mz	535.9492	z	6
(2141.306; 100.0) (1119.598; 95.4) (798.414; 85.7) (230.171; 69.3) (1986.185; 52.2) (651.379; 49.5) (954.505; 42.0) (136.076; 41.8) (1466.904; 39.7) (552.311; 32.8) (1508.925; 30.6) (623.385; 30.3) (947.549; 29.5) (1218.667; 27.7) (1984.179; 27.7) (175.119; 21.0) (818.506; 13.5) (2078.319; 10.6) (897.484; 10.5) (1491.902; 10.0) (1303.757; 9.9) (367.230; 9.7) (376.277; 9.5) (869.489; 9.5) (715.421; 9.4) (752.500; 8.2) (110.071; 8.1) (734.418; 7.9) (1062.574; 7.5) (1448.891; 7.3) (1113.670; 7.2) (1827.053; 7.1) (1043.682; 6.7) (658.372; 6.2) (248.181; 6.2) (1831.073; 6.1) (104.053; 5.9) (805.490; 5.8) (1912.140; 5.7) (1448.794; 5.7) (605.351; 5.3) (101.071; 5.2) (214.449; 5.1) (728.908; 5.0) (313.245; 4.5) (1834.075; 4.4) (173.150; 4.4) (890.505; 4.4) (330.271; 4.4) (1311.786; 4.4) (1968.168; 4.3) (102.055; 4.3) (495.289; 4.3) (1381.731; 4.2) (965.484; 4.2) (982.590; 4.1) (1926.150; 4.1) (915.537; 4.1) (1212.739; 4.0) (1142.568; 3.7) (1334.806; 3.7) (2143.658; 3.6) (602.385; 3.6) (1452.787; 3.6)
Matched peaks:
m/z 175.119: y1
m/z 818.506: y5
m/z 947.549: y6
m/z 1062.574: y7
m/z 1119.598: y8
m/z 1218.667: y9
m/z 1381.731: y10
m/z 367.230: b1
m/z 495.289: b2
m/z 552.311: b3
m/z 651.379: b4
m/z 798.414: b5
m/z 897.484: b6
m/z 954.505: b7
m/z 1142.568: b9
m/z 602.385: y3-NH3
m/z 734.418: b5-CH4SO
m/z 890.505: b7-CH4SO
m/z 623.385: a4
m/z 869.489: a6
m/z 658.372: GQK(+229.16)D internal
m/z 101.071: imm Q
m/z 102.055: imm E
m/z 104.053: imm M
m/z 110.071: imm H
m/z 136.076: imm Y
m/z 230.171: tag ion
Peptide: (+229.16)-HQGVM(+15.99)VGMGQK(+229.16)DSYVGDEAQSK(+229.16)R - near certain, 99%
Modifications: a TMT 6/10/11-plex tag on the N-terminus, oxidation on M5, a TMT 6/10/11-plex tag on K11 and a TMT 6/10/11-plex tag on K22 | Chemical formula: C127[13C]12H227N36[15N]3O43S2 | Intensity explained: 59% | Backbone bonds with an ion: 15 of 22 | Residues whose order the peaks leave open: M8-G9, Q10-S13, A19-K22

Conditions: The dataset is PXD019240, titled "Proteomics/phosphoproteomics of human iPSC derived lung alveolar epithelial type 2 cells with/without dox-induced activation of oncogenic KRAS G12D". The sample material stems from Homo sapiens. Recorded for this sample: strain: iPSC line with NKX2-1 GFP and SFTPC tdTomato reporters; material: iPSC-derived alveolar epithelial type 2 cells; genotype: doxycycline-inducible KRAS G12D in AAVS1; extract: whole proteome; tmt mix: doxycycline vs vehicle. The protease used was trypsin. Tandem mass spectra were obtained on Q Exactive HF-X. These are deconvoluted peaks, so an ion of higher charge, the precursor included, can appear at its 1+ m/z.